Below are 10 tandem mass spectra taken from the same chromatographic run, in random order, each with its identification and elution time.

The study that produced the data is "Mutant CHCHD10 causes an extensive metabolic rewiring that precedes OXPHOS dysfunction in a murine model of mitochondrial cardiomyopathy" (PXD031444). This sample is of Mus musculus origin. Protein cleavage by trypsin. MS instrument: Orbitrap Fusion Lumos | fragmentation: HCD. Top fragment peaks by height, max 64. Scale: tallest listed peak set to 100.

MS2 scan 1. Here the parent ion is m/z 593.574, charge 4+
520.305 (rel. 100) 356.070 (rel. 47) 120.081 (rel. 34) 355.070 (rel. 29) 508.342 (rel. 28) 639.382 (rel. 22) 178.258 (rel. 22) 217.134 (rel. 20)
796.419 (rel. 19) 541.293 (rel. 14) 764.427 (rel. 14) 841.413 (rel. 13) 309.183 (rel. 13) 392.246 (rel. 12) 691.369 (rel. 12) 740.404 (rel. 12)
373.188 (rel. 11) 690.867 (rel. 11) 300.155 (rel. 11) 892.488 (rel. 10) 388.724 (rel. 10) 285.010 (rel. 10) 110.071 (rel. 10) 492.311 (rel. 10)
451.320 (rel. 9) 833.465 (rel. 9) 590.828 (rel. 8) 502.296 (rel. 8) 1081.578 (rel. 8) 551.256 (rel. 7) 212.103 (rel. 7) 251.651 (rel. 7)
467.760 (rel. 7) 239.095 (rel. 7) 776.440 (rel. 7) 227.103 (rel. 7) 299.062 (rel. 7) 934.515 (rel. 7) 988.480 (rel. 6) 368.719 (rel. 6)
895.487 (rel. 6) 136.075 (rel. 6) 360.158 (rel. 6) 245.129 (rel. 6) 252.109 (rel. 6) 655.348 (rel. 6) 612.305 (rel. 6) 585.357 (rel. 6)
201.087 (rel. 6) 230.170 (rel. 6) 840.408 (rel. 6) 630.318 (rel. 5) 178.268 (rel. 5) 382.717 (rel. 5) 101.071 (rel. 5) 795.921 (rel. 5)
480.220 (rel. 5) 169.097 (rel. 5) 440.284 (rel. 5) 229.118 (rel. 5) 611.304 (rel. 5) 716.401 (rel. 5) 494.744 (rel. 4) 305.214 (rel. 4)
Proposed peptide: [+304.2071]-SQPFQVAEVFTGHMGK[+304.2071] (confidence 0.99)
Ions assigned: immonium Q (101.07) | immonium H (110.07) | immonium F (120.08) | internal AE (201.09) | internal PF-28 (217.13) | internal EV (229.12) | internal PF (245.13) | internal VAE (300.16) | whole tag (305.21) | internal QPF (373.19) | y4^2+ (388.72) | b1 (392.25) | y1 (451.32) | y6^2+ (467.76) | a2 (492.31) | b2-18 (502.30) | y2 (508.34) | b2 (520.31) | y7^2+ (541.29) | y8^2+ (590.83) | y3 (639.38) | y9^2+ (655.35) | y10^2+ (690.87) | y10^2+ M+1 (691.37) | y11^2+ (740.40) | b4 (764.43) | y4 (776.44) | y12-17^2+ (795.92) | y5 (833.47) | b5 (892.49) | y6 (934.52) | y7 (1081.58)
Eluted at 80.3 min

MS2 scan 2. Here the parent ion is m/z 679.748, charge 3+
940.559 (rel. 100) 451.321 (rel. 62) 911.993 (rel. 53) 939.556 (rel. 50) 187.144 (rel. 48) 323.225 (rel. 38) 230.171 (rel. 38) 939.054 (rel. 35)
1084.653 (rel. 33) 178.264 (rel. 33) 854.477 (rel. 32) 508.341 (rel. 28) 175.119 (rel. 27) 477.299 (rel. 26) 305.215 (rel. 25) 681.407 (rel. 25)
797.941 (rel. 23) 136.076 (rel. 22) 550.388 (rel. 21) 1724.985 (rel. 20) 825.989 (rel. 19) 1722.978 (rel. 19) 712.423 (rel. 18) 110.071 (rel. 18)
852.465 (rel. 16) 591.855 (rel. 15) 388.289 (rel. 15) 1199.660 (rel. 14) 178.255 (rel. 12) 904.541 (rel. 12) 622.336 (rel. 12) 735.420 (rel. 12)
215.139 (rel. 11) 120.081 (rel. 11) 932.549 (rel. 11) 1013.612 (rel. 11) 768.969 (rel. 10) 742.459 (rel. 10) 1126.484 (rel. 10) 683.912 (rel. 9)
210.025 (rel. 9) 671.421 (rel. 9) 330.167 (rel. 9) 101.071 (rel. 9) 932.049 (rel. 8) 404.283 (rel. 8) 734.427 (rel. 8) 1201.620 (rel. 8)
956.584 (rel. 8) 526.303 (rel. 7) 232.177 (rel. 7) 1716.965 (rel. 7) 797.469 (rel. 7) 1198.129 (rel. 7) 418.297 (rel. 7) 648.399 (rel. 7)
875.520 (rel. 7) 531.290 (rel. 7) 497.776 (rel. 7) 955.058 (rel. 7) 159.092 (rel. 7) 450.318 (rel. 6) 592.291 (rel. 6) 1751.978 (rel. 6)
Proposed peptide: [+304.2071]-TK[+304.2071]DAGTIAGLNVLR (confidence 0.99)
Ions assigned: y1 (175.12) | whole tag (305.22) | b3^2+ (477.30) | b6^2+ (591.86) | b7^2+ (648.40) | y6 (671.42) | b8^2+ (683.91) | b9^2+ (712.42) | y7 (742.46) | b10^2+ (768.97) | b11^2+ (825.99) | b12^2+ (875.52) | y9-17 (939.56) | y9 (956.58) | y10 (1013.61) | y11 (1084.65) | y12 (1199.66)
Eluted at 59.8 min

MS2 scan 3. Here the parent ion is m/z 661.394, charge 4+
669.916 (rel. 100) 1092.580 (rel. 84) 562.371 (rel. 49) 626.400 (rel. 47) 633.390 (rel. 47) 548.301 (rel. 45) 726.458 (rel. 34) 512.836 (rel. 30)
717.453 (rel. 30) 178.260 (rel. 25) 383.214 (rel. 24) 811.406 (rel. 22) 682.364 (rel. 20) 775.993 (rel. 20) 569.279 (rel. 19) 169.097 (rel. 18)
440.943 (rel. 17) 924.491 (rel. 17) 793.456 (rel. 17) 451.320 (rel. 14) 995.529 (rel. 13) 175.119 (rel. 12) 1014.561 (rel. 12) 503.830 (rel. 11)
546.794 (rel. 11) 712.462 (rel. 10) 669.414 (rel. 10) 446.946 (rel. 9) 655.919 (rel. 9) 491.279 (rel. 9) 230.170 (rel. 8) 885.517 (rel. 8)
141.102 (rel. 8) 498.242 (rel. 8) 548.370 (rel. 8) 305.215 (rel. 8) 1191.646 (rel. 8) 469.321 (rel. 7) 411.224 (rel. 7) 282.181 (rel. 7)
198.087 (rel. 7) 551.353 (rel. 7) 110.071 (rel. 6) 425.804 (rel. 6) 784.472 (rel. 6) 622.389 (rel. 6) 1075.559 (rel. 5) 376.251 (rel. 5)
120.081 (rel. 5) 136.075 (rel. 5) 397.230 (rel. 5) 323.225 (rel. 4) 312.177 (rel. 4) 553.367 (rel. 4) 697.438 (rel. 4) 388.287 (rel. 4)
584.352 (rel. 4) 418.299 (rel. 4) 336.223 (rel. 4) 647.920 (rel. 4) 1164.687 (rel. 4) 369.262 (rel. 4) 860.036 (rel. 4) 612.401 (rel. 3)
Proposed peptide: [+304.2071]-K[+304.2071]ISSVQSIVPALEIAN[+0.9840]AHR (confidence 0.99)
Ions assigned: immonium H (110.07) | internal PA-28 (141.10) | internal PA (169.10) | y1 (175.12) | internal PAL (282.18) | whole tag (305.22) | y2 (312.18) | b1^2+ (369.26) | y3 (383.21) | internal PALE (411.22) | b2^2+ (425.80) | b3^2+ (469.32) | y4 (498.24) | b4-18^2+ (503.83) | b4^2+ (512.84) | y10^2+ (546.79) | b5-18^2+ (553.37) | b5^2+ (562.37) | y5 (569.28) | b6^2+ (626.40) | b7^2+ (669.92) | y6 (682.36) | b8-18^2+ (717.45) | b8^2+ (726.46) | b9^2+ (775.99) | y7 (811.41) | b11^2+ (860.04) | y8 (924.49) | y9 (995.53) | y10-17 (1075.56) | y10 (1092.58) | y11 (1191.65)
Eluted at 75.2 min

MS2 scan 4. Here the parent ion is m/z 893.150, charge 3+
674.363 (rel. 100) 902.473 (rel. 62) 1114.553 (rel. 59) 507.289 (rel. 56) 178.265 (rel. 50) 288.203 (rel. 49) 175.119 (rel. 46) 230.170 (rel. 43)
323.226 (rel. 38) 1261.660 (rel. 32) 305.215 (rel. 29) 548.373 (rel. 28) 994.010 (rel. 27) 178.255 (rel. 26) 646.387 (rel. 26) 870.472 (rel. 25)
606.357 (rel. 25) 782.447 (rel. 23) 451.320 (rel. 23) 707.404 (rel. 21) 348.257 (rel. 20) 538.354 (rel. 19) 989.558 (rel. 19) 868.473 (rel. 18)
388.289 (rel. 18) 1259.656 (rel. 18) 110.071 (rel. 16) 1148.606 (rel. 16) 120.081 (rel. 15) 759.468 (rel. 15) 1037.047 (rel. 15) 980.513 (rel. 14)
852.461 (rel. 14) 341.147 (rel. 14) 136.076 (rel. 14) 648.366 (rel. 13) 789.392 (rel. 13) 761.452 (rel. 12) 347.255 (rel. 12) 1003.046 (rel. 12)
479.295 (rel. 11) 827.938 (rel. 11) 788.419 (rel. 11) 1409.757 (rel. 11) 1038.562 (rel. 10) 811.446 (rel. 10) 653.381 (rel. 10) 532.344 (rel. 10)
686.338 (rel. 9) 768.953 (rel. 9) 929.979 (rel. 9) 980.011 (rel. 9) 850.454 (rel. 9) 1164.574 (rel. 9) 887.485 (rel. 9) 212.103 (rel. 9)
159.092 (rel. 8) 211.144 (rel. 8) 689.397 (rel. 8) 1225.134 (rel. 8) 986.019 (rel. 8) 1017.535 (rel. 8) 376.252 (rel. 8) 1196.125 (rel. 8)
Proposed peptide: [+304.2071]-W[+15.9949]VTYFNK[+304.2071]PDIDAWELR (confidence 0.90)
Ions assigned: immonium F (120.08) | immonium Y (136.08) | immonium W (159.09) | y1 (175.12) | y2 (288.20) | whole tag (305.22) | a1 (479.30) | b1 (507.29) | b2 (606.36) | y5 (674.36) | b3-18 (689.40) | b3 (707.40) | b7^2+ (782.45) | y6 (789.39) | b4-18 (852.46) | b4 (870.47) | y7 (902.47) | y13^2+ (986.02) | b5 (1017.54) | y9 (1114.55)
Eluted at 90.6 min

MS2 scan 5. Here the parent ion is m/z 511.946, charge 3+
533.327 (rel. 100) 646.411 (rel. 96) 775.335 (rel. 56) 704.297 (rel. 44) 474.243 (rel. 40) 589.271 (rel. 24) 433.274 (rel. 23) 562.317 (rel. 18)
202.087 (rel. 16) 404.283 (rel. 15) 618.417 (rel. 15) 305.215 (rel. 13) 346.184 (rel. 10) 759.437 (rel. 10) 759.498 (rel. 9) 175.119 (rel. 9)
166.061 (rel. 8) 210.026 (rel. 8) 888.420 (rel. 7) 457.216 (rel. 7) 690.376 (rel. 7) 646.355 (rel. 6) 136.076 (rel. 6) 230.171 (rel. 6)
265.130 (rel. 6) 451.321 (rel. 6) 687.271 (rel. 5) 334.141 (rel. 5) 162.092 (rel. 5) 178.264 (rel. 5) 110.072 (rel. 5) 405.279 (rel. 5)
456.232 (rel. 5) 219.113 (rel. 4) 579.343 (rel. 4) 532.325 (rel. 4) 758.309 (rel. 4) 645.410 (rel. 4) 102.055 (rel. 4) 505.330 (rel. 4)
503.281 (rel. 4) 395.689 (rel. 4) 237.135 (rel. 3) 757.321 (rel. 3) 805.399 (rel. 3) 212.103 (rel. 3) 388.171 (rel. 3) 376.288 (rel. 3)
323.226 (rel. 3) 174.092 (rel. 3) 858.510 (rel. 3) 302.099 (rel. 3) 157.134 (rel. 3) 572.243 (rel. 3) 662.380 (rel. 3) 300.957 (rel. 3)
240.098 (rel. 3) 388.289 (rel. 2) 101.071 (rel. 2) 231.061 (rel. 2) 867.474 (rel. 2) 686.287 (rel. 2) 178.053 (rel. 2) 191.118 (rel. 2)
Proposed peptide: [+304.2071]-VEIIAN[+0.9840]DQGNR (confidence 0.99)
Ions assigned: immonium Q (101.07) | immonium E (102.06) | y1 (175.12) | internal N[+0.9840]D (231.06) | internal AN[+0.9840]D (302.10) | whole tag (305.22) | y3 (346.18) | a1 (376.29) | y7^2+ (388.17) | b1 (404.28) | y4-18 (456.23) | y4-17 (457.22) | y4 (474.24) | a2 (505.33) | b2 (533.33) | y5-17 (572.24) | y5 (589.27) | a3 (618.42) | b3 (646.41) | y6-18 (686.29) | y6-17 (687.27) | y6 (704.30) | y7-18 (757.32) | y7-17 (758.31) | b4 (759.50) | y7 (775.34) | y8 (888.42)
Eluted at 40.7 min

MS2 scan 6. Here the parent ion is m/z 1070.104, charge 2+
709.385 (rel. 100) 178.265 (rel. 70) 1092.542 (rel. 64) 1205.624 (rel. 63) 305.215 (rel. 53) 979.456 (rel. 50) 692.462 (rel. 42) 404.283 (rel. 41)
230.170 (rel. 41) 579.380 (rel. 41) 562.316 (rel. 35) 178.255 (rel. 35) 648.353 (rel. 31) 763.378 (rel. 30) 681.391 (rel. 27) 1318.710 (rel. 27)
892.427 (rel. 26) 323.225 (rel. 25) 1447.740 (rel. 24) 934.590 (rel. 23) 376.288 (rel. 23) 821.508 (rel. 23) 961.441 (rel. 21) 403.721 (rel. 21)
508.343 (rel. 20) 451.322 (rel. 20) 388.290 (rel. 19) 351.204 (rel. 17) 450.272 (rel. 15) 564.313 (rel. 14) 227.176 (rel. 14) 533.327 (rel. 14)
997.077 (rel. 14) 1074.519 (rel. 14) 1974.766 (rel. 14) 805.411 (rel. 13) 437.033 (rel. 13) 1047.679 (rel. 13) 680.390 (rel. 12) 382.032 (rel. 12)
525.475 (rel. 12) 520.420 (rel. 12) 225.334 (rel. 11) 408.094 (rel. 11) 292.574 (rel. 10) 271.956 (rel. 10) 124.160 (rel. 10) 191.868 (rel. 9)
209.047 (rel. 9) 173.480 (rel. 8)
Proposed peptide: [+304.2071]-VEDDESLLLELK[+304.2071]Q (confidence 0.99)
Ions assigned: internal LL (227.18) | whole tag (305.22) | a1 (376.29) | b1 (404.28) | b2 (533.33) | y2 (579.38) | b3 (648.35) | y3 (692.46) | b4 (763.38) | y4 (821.51) | b5 (892.43) | y5 (934.59) | b6-18 (961.44) | b6 (979.46) | b12^2+ (997.08) | y6 (1047.68) | b7 (1092.54) | b8 (1205.62) | b9 (1318.71) | b10 (1447.74)
Eluted at 88.4 min

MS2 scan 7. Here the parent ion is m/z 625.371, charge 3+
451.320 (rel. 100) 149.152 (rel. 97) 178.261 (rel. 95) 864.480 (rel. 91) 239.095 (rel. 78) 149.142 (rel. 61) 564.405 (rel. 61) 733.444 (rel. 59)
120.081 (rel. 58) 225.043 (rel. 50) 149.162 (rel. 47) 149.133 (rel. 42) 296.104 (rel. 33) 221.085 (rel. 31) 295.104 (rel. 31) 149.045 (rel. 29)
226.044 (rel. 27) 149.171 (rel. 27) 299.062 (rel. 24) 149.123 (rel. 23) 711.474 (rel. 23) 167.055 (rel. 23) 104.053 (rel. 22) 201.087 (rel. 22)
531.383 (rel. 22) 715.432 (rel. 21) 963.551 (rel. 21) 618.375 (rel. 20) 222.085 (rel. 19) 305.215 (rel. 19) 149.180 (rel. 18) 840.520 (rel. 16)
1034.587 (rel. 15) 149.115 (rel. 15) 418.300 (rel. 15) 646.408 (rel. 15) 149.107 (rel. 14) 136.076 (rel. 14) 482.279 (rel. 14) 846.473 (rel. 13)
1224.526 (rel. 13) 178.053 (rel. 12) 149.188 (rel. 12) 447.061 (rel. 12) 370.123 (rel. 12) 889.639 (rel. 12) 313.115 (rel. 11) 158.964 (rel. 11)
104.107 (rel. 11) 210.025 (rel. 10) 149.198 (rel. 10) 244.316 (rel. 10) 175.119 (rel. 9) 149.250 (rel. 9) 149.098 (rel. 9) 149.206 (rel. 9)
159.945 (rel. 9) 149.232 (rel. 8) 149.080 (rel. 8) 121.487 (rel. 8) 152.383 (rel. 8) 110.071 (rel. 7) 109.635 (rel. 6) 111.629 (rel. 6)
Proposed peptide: [+304.2071]-LIN[+0.9840]SMVAEFLK[+304.2071] (confidence 0.99)
Ions assigned: immonium M (104.05) | immonium F (120.08) | whole tag (305.22) | b1 (418.30) | y1 (451.32) | b2 (531.38) | y2 (564.41) | b3 (646.41) | y3 (711.47) | b4-18 (715.43) | b4 (733.44) | y4 (840.52) | b5-18 (846.47) | b5 (864.48) | b6 (963.55) | b7 (1034.59)
Eluted at 107.0 min

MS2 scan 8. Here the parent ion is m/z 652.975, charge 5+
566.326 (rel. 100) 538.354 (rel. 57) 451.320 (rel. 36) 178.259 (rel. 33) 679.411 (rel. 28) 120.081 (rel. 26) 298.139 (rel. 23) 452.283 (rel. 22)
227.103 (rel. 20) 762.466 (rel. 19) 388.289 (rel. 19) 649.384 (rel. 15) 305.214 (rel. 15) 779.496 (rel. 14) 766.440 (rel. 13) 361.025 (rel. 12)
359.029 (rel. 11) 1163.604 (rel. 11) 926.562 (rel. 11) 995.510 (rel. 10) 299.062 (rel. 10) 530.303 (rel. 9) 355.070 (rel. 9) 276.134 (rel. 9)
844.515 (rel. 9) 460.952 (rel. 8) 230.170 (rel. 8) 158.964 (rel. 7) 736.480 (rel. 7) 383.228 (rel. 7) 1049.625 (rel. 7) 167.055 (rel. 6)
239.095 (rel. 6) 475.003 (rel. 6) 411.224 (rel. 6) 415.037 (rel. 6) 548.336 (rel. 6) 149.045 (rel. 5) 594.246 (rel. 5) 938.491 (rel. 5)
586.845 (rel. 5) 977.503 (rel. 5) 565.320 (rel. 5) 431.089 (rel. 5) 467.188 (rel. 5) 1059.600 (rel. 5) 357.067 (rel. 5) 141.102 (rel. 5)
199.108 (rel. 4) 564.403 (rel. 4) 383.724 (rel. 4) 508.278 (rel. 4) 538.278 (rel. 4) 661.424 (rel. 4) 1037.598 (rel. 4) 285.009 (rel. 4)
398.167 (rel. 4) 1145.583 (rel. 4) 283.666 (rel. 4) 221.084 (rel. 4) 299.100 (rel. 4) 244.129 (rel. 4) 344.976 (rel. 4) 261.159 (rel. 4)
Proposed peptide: [+304.2071]-FNISN[+0.9840]GGPAPEAITDK[+304.2071]IFQISK[+304.2071] (confidence 0.95)
Ions assigned: immonium F (120.08) | internal PE-28 (199.11) | internal PE (227.10) | internal IF (261.16) | internal FQ (276.13) | internal APE (298.14) | whole tag (305.21) | internal PEAI (411.22) | y1 (451.32) | b1 (452.28) | y2 (538.35) | internal DK[+304.2071] (548.34) | b2 (566.33) | internal TDK[+304.2071] (649.38) | internal DK[+304.2071]I (661.42) | b3 (679.41) | y7^2+ (736.48) | y4-17 (762.47) | b4 (766.44) | y4 (779.50) | y9^2+ (844.52) | y5 (926.56) | b6 (938.49) | b7-18 (977.50) | b7 (995.51) | y13^2+ (1049.63) | b9-18 (1145.58) | b9 (1163.60)
Eluted at 102.9 min

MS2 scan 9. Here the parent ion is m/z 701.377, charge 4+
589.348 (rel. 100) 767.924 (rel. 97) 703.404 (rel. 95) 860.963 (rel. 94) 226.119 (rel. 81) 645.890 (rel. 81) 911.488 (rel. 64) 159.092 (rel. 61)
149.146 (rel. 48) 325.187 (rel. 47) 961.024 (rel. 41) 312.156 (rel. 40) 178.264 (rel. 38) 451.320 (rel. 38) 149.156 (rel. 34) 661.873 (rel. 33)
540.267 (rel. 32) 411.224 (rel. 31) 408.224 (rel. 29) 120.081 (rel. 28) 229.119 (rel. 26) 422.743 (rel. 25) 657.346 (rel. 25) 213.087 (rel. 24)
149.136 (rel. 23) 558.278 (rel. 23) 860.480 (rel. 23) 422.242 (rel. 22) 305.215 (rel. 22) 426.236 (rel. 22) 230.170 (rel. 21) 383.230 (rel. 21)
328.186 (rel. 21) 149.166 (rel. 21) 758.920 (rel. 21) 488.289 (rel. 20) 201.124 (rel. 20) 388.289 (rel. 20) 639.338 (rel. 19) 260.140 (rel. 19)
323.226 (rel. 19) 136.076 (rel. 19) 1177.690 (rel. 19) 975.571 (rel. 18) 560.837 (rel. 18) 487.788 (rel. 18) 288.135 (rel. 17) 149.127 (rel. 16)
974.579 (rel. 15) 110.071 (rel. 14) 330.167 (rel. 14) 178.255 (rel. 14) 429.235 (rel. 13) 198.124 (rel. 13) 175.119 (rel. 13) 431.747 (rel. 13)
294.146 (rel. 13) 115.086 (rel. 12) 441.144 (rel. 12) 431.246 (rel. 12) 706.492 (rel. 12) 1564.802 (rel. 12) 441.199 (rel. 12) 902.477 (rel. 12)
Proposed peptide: ETVVEVPQVTWEDIGGLEDVK[+304.2071]R (confidence 0.99)
Ions assigned: immonium W (159.09) | y1 (175.12) | internal PQ-28 (198.12) | internal TV (201.12) | b2-18 (213.09) | internal PQ (226.12) | internal VE (229.12) | internal TW-28 (260.14) | internal TW (288.14) | whole tag (305.22) | b3-18 (312.16) | internal VPQ (325.19) | internal VVE (328.19) | b3 (330.17) | b4-18 (411.22) | internal PQVT (426.24) | b4 (429.24) | b5-18 (540.27) | b5 (558.28) | y7^2+ (560.84) | y8^2+ (589.35) | b6-18 (639.34) | y9^2+ (645.89) | b6 (657.35) | y10^2+ (703.40) | y3 (706.49) | y11-18^2+ (758.92) | y11^2+ (767.92) | y12^2+ (860.96) | y13-18^2+ (902.48) | y13^2+ (911.49) | y14^2+ (961.02) | y8 (1177.69)
Eluted at 88.2 min

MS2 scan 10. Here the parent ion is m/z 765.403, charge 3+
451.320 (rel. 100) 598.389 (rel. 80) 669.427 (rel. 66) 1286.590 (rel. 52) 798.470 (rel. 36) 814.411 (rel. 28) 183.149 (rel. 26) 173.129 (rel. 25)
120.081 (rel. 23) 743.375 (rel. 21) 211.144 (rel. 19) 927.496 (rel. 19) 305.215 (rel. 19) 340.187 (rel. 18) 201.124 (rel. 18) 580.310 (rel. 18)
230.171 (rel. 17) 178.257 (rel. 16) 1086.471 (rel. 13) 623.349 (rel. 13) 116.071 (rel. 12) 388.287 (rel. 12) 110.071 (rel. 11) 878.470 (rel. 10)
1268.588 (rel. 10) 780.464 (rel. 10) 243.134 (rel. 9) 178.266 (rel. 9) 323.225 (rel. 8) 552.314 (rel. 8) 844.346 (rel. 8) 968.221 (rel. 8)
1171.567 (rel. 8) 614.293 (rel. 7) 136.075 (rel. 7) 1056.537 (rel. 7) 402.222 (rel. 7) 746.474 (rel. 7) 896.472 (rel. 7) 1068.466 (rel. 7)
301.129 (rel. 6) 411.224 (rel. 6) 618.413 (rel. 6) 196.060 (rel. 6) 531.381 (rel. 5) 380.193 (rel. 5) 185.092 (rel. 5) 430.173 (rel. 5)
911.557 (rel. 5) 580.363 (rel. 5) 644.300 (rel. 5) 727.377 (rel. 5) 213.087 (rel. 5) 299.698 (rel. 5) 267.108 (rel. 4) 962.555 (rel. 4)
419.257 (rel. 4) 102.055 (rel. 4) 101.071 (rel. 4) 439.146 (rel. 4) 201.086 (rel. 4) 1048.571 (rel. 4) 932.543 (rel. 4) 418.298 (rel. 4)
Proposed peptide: TVLEHYALEDDPLEAFK[+304.2071] (confidence 0.99)
Ions assigned: immonium E (102.06) | immonium H (110.07) | immonium F (120.08) | immonium Y (136.08) | a2 (173.13) | internal PL-28 (183.15) | internal DP-28 (185.09) | internal EA (201.09) | b2 (201.12) | internal PL (211.14) | internal DP (213.09) | internal LE (243.13) | internal EH (267.11) | y2^2+ (299.70) | internal HY (301.13) | whole tag (305.22) | internal PLE (340.19) | internal LEH (380.19) | internal PLEA (411.22) | internal EHY (430.17) | y1 (451.32) | a5 (552.31) | b5 (580.31) | y2 (598.39) | y3 (669.43) | b6 (743.38) | y4-18 (780.46) | y4 (798.47) | b7 (814.41) | y5 (911.56) | b8 (927.50) | b9 (1056.54) | b10 (1171.57) | b11-18 (1268.59) | b11 (1286.59)
Eluted at 82.4 min